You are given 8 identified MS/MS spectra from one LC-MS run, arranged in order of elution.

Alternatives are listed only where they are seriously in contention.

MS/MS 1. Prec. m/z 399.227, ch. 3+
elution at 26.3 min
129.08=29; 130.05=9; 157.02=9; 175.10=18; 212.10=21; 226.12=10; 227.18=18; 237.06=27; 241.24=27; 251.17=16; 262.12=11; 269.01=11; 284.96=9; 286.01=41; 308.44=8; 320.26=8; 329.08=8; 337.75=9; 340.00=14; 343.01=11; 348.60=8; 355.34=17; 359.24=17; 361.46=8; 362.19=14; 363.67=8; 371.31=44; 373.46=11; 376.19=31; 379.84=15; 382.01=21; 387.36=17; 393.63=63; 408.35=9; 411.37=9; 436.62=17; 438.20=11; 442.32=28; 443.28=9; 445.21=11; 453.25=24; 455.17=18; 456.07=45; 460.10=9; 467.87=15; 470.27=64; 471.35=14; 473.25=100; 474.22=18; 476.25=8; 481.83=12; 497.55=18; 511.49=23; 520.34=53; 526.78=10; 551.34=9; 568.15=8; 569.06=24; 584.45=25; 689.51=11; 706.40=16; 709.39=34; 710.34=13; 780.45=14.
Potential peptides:
  RELAPRPNSR: near certain, 99%
Assigned peaks:
129.08=29 a1+; 130.05=9 unknown; 157.02=9 unknown; 175.10=18 y1+; 212.10=21 unknown; 226.12=10 unknown; 227.18=18 unknown; 237.06=27 unknown; 241.24=27 unknown; 251.17=16 unknown; 262.12=11 y2+; 269.01=11 unknown; 284.96=9 unknown; 286.01=41 b2+; 308.44=8 unknown; 320.26=8 unknown; 329.08=8 unknown; 337.75=9 unknown; 340.00=14 unknown; 343.01=11 unknown; 348.60=8 unknown; 355.34=17 unknown; 359.24=17 unknown; 361.46=8 unknown; 362.19=14 b6++; 363.67=8 y6++; 371.31=44 a3+; 373.46=11 unknown; 376.19=31 y3+; 379.84=15 unknown; 382.01=21 unknown; 387.36=17 unknown; 393.63=63 unknown; 408.35=9 unknown; 411.37=9 unknown; 436.62=17 unknown; 438.20=11 unknown; 442.32=28 a4+; 443.28=9 unknown; 445.21=11 unknown; 453.25=24 b4-NH3+; 455.17=18 unknown; 456.07=45 y8++; 460.10=9 unknown; 467.87=15 b8++; 470.27=64 b4+; 471.35=14 b4+ isotope; 473.25=100 y4+; 474.22=18 y4+ isotope; 476.25=8 unknown; 481.83=12 unknown; 497.55=18 unknown; 511.49=23 b9++ or y9-H2O++; 520.34=53 y9++; 526.78=10 unknown; 551.34=9 unknown; 568.15=8 unknown; 569.06=24 unknown; 584.45=25 unknown; 689.51=11 unknown; 706.40=16 unknown; 709.39=34 unknown; 710.34=13 unknown; 780.45=14 unknown.

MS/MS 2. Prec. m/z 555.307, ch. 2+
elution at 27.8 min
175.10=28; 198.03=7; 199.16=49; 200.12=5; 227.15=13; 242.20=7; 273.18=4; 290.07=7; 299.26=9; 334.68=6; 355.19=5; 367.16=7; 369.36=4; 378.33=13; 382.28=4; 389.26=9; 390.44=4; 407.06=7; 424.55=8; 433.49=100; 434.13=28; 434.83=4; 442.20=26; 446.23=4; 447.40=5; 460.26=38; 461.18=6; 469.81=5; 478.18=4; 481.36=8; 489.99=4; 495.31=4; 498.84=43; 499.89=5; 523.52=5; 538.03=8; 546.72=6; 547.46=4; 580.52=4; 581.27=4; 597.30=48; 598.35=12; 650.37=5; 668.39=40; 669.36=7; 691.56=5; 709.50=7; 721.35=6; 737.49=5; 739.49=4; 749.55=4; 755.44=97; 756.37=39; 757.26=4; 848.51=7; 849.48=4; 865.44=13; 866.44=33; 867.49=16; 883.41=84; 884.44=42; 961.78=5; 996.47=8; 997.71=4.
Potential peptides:
  LLQSAHAVDR: near certain, 99%
Assigned peaks:
175.10=28 y1+; 198.03=7 unknown; 199.16=49 a2+; 200.12=5 unknown; 227.15=13 b2+; 242.20=7 unknown; 273.18=4 y2-NH3+; 290.07=7 y2+; 299.26=9 y5++; 334.68=6 y6++; 355.19=5 b3+; 367.16=7 unknown; 369.36=4 unknown; 378.33=13 y7++; 382.28=4 unknown; 389.26=9 y3+; 390.44=4 unknown; 407.06=7 unknown; 424.55=8 unknown; 433.49=100 unknown; 434.13=28 unknown; 434.83=4 unknown; 442.20=26 b4+; 446.23=4 unknown; 447.40=5 unknown; 460.26=38 y4+; 461.18=6 y4+ isotope; 469.81=5 unknown; 478.18=4 unknown; 481.36=8 unknown; 489.99=4 unknown; 495.31=4 b5-H2O+; 498.84=43 y9++; 499.89=5 unknown; 523.52=5 unknown; 538.03=8 unknown; 546.72=6 unknown; 547.46=4 unknown; 580.52=4 unknown; 581.27=4 unknown; 597.30=48 y5+; 598.35=12 y5+ isotope; 650.37=5 unknown; 668.39=40 y6+; 669.36=7 y6+ isotope; 691.56=5 unknown; 709.50=7 unknown; 721.35=6 b7+; 737.49=5 unknown; 739.49=4 unknown; 749.55=4 unknown; 755.44=97 y7+; 756.37=39 y7+ isotope; 757.26=4 unknown; 848.51=7 unknown; 849.48=4 unknown; 865.44=13 y8-H2O+; 866.44=33 y8-NH3+; 867.49=16 y8-NH3+ isotope; 883.41=84 y8+; 884.44=42 y8+ isotope; 961.78=5 unknown; 996.47=8 y9+; 997.71=4 unknown.

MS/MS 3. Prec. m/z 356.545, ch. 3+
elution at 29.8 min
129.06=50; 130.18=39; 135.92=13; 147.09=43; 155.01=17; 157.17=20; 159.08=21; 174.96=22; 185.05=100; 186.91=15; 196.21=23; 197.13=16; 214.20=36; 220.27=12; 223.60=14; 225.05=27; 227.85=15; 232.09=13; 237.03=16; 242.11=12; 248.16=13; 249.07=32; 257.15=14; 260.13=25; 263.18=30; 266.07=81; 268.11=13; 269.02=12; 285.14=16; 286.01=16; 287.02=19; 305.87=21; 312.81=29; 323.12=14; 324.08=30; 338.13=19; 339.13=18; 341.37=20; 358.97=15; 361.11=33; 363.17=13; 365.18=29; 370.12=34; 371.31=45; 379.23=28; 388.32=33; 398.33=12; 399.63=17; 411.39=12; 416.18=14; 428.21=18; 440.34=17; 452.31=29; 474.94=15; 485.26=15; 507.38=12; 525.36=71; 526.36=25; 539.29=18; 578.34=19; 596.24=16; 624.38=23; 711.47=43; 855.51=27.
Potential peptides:
  LVGSSVHQLK: near certain, 99%
Assigned peaks:
129.06=50 y1-H2O+; 130.18=39 unknown; 135.92=13 unknown; 147.09=43 y1+; 155.01=17 unknown; 157.17=20 unknown; 159.08=21 unknown; 174.96=22 unknown; 185.05=100 unknown; 186.91=15 unknown; 196.21=23 unknown; 197.13=16 unknown; 214.20=36 unknown; 220.27=12 unknown; 223.60=14 unknown; 225.05=27 unknown; 227.85=15 unknown; 232.09=13 unknown; 237.03=16 unknown; 242.11=12 unknown; 248.16=13 unknown; 249.07=32 unknown; 257.15=14 unknown; 260.13=25 y2+; 263.18=30 b6-H2O++ or y4++; 266.07=81 unknown; 268.11=13 unknown; 269.02=12 unknown; 285.14=16 unknown; 286.01=16 unknown; 287.02=19 unknown; 305.87=21 unknown; 312.81=29 y5++; 323.12=14 unknown; 324.08=30 unknown; 338.13=19 unknown; 339.13=18 unknown; 341.37=20 unknown; 358.97=15 unknown; 361.11=33 unknown; 363.17=13 unknown; 365.18=29 unknown; 370.12=34 unknown; 371.31=45 y3-NH3+; 379.23=28 unknown; 388.32=33 y3+; 398.33=12 unknown; 399.63=17 unknown; 411.39=12 unknown; 416.18=14 unknown; 428.21=18 y8++; 440.34=17 unknown; 452.31=29 unknown; 474.94=15 unknown; 485.26=15 unknown; 507.38=12 y4-H2O+; 525.36=71 y4+; 526.36=25 y4+ isotope; 539.29=18 unknown; 578.34=19 unknown; 596.24=16 unknown; 624.38=23 y5+; 711.47=43 y6+; 855.51=27 y8+.

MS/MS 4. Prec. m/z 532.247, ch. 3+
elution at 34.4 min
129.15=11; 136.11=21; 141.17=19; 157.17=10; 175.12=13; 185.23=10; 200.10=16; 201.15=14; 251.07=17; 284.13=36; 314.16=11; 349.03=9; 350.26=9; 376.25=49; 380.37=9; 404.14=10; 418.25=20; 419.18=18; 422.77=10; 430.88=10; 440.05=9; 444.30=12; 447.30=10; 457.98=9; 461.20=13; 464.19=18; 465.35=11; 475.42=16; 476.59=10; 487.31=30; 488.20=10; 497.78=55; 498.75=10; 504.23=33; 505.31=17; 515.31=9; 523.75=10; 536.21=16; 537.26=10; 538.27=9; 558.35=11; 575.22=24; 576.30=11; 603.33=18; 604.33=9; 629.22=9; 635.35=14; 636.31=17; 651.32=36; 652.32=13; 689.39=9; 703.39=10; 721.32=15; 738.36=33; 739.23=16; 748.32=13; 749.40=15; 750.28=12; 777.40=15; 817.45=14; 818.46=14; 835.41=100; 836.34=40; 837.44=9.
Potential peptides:
  GGAPADYQPSFQGSGR: very likely, 90%
Assigned peaks:
129.15=11 unknown; 136.11=21 Imm-Y; 141.17=19 unknown; 157.17=10 unknown; 175.12=13 y1+; 185.23=10 unknown; 200.10=16 unknown; 201.15=14 unknown; 251.07=17 unknown; 284.13=36 unknown; 314.16=11 unknown; 349.03=9 unknown; 350.26=9 unknown; 376.25=49 y4+; 380.37=9 unknown; 404.14=10 unknown; 418.25=20 y8++; 419.18=18 unknown; 422.77=10 unknown; 430.88=10 unknown; 440.05=9 unknown; 444.30=12 unknown; 447.30=10 unknown; 457.98=9 unknown; 461.20=13 unknown; 464.19=18 unknown; 465.35=11 unknown; 475.42=16 unknown; 476.59=10 unknown; 487.31=30 unknown; 488.20=10 unknown; 497.78=55 unknown; 498.75=10 unknown; 504.23=33 y5+; 505.31=17 unknown; 515.31=9 unknown; 523.75=10 unknown; 536.21=16 unknown; 537.26=10 unknown; 538.27=9 unknown; 558.35=11 unknown; 575.22=24 unknown; 576.30=11 unknown; 603.33=18 unknown; 604.33=9 unknown; 629.22=9 unknown; 635.35=14 unknown; 636.31=17 unknown; 651.32=36 y6+; 652.32=13 y6+ isotope; 689.39=9 unknown; 703.39=10 unknown; 721.32=15 y7-NH3+; 738.36=33 y7+; 739.23=16 y7+ isotope; 748.32=13 unknown; 749.40=15 unknown; 750.28=12 unknown; 777.40=15 unknown; 817.45=14 unknown; 818.46=14 unknown; 835.41=100 y8+; 836.34=40 y8+ isotope; 837.44=9 unknown.

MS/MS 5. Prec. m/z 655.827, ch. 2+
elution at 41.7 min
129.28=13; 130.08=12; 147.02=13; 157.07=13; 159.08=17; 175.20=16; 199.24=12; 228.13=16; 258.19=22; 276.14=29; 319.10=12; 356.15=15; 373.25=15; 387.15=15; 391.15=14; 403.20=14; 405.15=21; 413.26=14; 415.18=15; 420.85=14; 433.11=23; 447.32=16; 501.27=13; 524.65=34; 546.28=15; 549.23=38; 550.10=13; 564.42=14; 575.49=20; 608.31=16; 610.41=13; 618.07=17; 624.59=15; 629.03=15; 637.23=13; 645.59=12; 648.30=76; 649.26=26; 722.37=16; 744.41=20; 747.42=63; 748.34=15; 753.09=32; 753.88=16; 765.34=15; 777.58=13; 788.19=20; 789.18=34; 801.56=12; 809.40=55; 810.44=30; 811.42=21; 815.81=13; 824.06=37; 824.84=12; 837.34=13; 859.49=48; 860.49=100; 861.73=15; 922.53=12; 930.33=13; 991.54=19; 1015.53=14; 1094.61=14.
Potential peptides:
  ESSFLVVSADEK: near certain, 99%
Assigned peaks:
129.28=13 unknown; 130.08=12 unknown; 147.02=13 y1+; 157.07=13 unknown; 159.08=17 unknown; 175.20=16 unknown; 199.24=12 unknown; 228.13=16 unknown; 258.19=22 unknown; 276.14=29 y2+ or a3+; 319.10=12 unknown; 356.15=15 unknown; 373.25=15 unknown; 387.15=15 unknown; 391.15=14 y3+; 403.20=14 unknown; 405.15=21 unknown; 413.26=14 unknown; 415.18=15 unknown; 420.85=14 unknown; 433.11=23 b4-H2O+; 447.32=16 unknown; 501.27=13 unknown; 524.65=34 unknown; 546.28=15 b5-H2O+; 549.23=38 y5+; 550.10=13 y5+ isotope; 564.42=14 unknown; 575.49=20 unknown; 608.31=16 unknown; 610.41=13 unknown; 618.07=17 unknown; 624.59=15 unknown; 629.03=15 unknown; 637.23=13 unknown; 645.59=12 unknown; 648.30=76 y6+; 649.26=26 y6+ isotope; 722.37=16 unknown; 744.41=20 b7-H2O+; 747.42=63 y7+; 748.34=15 y7+ isotope; 753.09=32 unknown; 753.88=16 unknown; 765.34=15 unknown; 777.58=13 unknown; 788.19=20 unknown; 789.18=34 unknown; 801.56=12 unknown; 809.40=55 unknown; 810.44=30 unknown; 811.42=21 unknown; 815.81=13 unknown; 824.06=37 unknown; 824.84=12 unknown; 837.34=13 unknown; 859.49=48 unknown; 860.49=100 y8+; 861.73=15 unknown; 922.53=12 unknown; 930.33=13 unknown; 991.54=19 unknown; 1015.53=14 unknown; 1094.61=14 y10+.

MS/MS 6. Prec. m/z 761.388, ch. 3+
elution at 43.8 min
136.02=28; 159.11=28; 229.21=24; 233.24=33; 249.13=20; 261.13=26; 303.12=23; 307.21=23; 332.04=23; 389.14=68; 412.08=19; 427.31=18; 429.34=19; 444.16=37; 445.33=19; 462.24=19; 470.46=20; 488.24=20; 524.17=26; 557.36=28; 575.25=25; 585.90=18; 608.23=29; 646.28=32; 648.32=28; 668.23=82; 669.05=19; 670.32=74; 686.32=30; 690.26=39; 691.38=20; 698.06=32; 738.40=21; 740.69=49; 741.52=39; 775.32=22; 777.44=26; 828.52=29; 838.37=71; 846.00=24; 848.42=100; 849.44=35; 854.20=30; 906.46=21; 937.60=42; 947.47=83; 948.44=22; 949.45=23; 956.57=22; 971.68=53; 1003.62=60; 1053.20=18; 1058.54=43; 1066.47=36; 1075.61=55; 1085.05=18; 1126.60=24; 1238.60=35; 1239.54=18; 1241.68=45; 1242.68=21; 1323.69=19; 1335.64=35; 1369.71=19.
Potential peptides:
  IDESLQVQQDGIQSAILHC(cam)K: near certain, 99%
Assigned peaks:
136.02=28 unknown; 159.11=28 unknown; 229.21=24 b2+; 233.24=33 unknown; 249.13=20 unknown; 261.13=26 unknown; 303.12=23 unknown; 307.21=23 y2+; 332.04=23 unknown; 389.14=68 unknown; 412.08=19 unknown; 427.31=18 unknown; 429.34=19 unknown; 444.16=37 y3+; 445.33=19 unknown; 462.24=19 unknown; 470.46=20 unknown; 488.24=20 unknown; 524.17=26 unknown; 557.36=28 y4+; 575.25=25 unknown; 585.90=18 unknown; 608.23=29 unknown; 646.28=32 unknown; 648.32=28 unknown; 668.23=82 unknown; 669.05=19 unknown; 670.32=74 y5+; 686.32=30 b6+; 690.26=39 unknown; 691.38=20 unknown; 698.06=32 unknown; 738.40=21 unknown; 740.69=49 unknown; 741.52=39 unknown; 775.32=22 unknown; 777.44=26 unknown; 828.52=29 y7+; 838.37=71 unknown; 846.00=24 unknown; 848.42=100 unknown; 849.44=35 unknown; 854.20=30 unknown; 906.46=21 unknown; 937.60=42 unknown; 947.47=83 unknown; 948.44=22 unknown; 949.45=23 unknown; 956.57=22 y8+; 971.68=53 unknown; 1003.62=60 unknown; 1053.20=18 unknown; 1058.54=43 unknown; 1066.47=36 unknown; 1075.61=55 unknown; 1085.05=18 y19++; 1126.60=24 y10+; 1238.60=35 unknown; 1239.54=18 unknown; 1241.68=45 y11+; 1242.68=21 y11+ isotope; 1323.69=19 unknown; 1335.64=35 unknown; 1369.71=19 y12+.

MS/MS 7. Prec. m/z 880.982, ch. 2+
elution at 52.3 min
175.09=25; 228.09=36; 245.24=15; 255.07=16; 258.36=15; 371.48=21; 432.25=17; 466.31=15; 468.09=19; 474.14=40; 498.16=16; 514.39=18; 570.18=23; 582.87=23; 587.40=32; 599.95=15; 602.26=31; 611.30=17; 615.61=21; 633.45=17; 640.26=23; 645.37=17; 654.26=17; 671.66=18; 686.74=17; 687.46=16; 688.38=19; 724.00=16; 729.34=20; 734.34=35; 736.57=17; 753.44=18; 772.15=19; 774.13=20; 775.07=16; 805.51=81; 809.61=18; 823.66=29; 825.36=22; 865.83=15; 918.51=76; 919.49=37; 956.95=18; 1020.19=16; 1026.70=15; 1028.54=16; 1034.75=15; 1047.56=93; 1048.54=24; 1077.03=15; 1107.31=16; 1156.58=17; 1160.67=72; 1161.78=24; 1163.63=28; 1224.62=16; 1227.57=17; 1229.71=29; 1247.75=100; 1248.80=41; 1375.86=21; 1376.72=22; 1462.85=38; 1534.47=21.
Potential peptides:
  LNASQSLELAFIVAER: near certain, 99%
Assigned peaks:
175.09=25 y1+; 228.09=36 b2+; 245.24=15 unknown; 255.07=16 unknown; 258.36=15 unknown; 371.48=21 unknown; 432.25=17 unknown; 466.31=15 unknown; 468.09=19 unknown; 474.14=40 y4+; 498.16=16 unknown; 514.39=18 b5+; 570.18=23 unknown; 582.87=23 unknown; 587.40=32 y5+; 599.95=15 unknown; 602.26=31 unknown; 611.30=17 unknown; 615.61=21 unknown; 633.45=17 unknown; 640.26=23 unknown; 645.37=17 unknown; 654.26=17 unknown; 671.66=18 unknown; 686.74=17 unknown; 687.46=16 unknown; 688.38=19 y12++; 724.00=16 unknown; 729.34=20 unknown; 734.34=35 y6+; 736.57=17 unknown; 753.44=18 unknown; 772.15=19 unknown; 774.13=20 unknown; 775.07=16 unknown; 805.51=81 y7+; 809.61=18 unknown; 823.66=29 unknown; 825.36=22 b8-H2O+; 865.83=15 unknown; 918.51=76 y8+; 919.49=37 y8+ isotope; 956.95=18 unknown; 1020.19=16 unknown; 1026.70=15 unknown; 1028.54=16 unknown; 1034.75=15 unknown; 1047.56=93 y9+; 1048.54=24 y9+ isotope; 1077.03=15 unknown; 1107.31=16 unknown; 1156.58=17 b11-H2O+; 1160.67=72 y10+; 1161.78=24 y10+ isotope; 1163.63=28 unknown; 1224.62=16 unknown; 1227.57=17 unknown; 1229.71=29 y11-H2O+; 1247.75=100 y11+; 1248.80=41 y11+ isotope; 1375.86=21 y12+; 1376.72=22 y12+ isotope; 1462.85=38 y13+; 1534.47=21 unknown.

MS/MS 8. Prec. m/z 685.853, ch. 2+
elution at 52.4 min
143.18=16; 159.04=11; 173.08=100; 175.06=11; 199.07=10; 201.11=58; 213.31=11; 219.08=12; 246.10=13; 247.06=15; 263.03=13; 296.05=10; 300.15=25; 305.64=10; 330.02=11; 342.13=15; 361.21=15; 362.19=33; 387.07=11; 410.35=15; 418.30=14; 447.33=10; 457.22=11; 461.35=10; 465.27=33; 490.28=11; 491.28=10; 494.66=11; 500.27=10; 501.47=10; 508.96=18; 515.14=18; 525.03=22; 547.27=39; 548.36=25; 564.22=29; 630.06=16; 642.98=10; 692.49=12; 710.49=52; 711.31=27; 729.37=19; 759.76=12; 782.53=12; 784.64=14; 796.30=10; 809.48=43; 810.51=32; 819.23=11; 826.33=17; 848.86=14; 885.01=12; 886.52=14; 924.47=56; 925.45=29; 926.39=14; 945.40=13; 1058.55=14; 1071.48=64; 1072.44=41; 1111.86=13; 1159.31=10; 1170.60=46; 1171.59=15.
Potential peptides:
  SIVFDVYWDVK: near certain, 99%
Assigned peaks:
143.18=16 unknown; 159.04=11 Imm-W; 173.08=100 a2+; 175.06=11 unknown; 199.07=10 unknown; 201.11=58 b2+; 213.31=11 unknown; 219.08=12 unknown; 246.10=13 y2+; 247.06=15 unknown; 263.03=13 unknown; 296.05=10 unknown; 300.15=25 b3+; 305.64=10 unknown; 330.02=11 unknown; 342.13=15 unknown; 361.21=15 y3+; 362.19=33 unknown; 387.07=11 unknown; 410.35=15 unknown; 418.30=14 unknown; 447.33=10 b4+; 457.22=11 unknown; 461.35=10 unknown; 465.27=33 unknown; 490.28=11 unknown; 491.28=10 unknown; 494.66=11 unknown; 500.27=10 unknown; 501.47=10 unknown; 508.96=18 unknown; 515.14=18 unknown; 525.03=22 unknown; 547.27=39 y4+; 548.36=25 unknown; 564.22=29 unknown; 630.06=16 unknown; 642.98=10 unknown; 692.49=12 unknown; 710.49=52 y5+; 711.31=27 y5+ isotope; 729.37=19 unknown; 759.76=12 unknown; 782.53=12 unknown; 784.64=14 unknown; 796.30=10 unknown; 809.48=43 y6+; 810.51=32 unknown; 819.23=11 unknown; 826.33=17 unknown; 848.86=14 unknown; 885.01=12 unknown; 886.52=14 unknown; 924.47=56 y7+; 925.45=29 y7+ isotope; 926.39=14 unknown; 945.40=13 unknown; 1058.55=14 unknown; 1071.48=64 y8+; 1072.44=41 y8+ isotope; 1111.86=13 unknown; 1159.31=10 unknown; 1170.60=46 y9+; 1171.59=15 y9+ isotope.

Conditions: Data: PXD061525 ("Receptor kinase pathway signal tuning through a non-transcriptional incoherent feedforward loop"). The sample is from Arabidopsis thaliana. Proteins were cut into peptides with trypsin. Mass spectrometer used: Orbitrap Fusion. MS2 resolution: low (0.5 m/z tolerance).